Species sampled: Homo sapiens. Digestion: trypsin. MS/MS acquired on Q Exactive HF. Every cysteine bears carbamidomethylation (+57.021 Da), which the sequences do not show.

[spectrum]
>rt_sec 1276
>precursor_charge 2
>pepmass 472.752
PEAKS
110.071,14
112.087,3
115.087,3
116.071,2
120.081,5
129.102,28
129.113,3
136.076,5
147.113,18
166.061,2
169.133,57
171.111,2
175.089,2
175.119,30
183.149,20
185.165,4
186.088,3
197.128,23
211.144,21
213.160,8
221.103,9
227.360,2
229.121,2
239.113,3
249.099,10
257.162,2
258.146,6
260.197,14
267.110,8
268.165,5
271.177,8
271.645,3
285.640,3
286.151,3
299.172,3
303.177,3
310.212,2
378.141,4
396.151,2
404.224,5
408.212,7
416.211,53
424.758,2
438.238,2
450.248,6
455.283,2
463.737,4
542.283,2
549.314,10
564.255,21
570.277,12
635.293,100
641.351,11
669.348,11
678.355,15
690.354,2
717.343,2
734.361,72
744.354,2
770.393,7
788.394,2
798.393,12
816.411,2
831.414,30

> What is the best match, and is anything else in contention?
LPVACTQR, very high, 99%

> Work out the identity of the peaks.
Imm-R-NH3 (112.087), Imm-R (129.113), internal PV-CO (169.133), internal VA (171.111), y1 (175.119), a2 (183.149), internal PV (197.128), b2 (211.144), internal PVA (268.165), y2-NH3 (286.151), y2 (303.177), b3 (310.212), y3 (404.224), y7^2 (416.211), y4 (564.255), y5 (635.293), y6 (734.361), b7 (770.393), y7 (831.414)

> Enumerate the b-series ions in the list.
b2, b3 and b7.